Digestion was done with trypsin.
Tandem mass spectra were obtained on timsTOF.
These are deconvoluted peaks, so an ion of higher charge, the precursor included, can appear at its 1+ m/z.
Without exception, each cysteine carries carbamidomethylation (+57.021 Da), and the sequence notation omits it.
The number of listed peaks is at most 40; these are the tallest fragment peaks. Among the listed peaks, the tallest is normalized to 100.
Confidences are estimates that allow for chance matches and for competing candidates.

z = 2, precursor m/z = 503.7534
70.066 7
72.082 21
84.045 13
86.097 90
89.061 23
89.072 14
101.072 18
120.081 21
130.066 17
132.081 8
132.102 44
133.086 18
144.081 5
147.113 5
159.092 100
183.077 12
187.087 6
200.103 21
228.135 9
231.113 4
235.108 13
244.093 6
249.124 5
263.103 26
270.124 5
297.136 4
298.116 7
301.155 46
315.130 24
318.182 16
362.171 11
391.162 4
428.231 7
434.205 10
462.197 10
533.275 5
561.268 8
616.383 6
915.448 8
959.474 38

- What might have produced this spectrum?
  AQDFVQWL (confidence 99%)

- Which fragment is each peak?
  132.102 (y1); 318.182 (y2); 200.103 (b2); 315.130 (b3); 462.197 (b4); 561.268 (b5); 428.231 (y3-H2O); 183.077 (b2-NH3); 434.205 (a4); 533.275 (a5); 228.135 (int. VQ); 235.108 (int. DF-CO); 244.093 (int. QD); 263.103 (int. DF); 362.171 (int. DFV); 391.162 (int. QDF); 72.082 (immonium V); 84.045 (immonium Q-NH3); 86.097 (immonium L/I); 101.072 (immonium Q); 120.081 (immonium F); 159.092 (immonium W)